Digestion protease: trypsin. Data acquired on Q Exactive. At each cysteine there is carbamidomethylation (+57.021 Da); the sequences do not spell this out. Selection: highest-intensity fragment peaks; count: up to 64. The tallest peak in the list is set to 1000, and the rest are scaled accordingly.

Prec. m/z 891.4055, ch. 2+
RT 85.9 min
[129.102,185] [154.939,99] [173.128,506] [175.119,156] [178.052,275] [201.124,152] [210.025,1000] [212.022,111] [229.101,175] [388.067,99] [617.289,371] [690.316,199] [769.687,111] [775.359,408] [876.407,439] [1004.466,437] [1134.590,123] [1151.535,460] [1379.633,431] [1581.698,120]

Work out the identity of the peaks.
175.119 (y1 +R), 617.289 (y5), 775.359 (y7 +GT), 876.407 (y8 +T), 1004.466 (y9 +Q), 1151.535 (y10 +F), 1379.633 (y12 +PM), 690.316 (y12++), 1581.698 (y14 +SD), 201.124 (b2 +SI), 173.128 (a2), 229.101 (PM internal)

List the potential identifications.
* SISDPMFQTGTPETDR: secure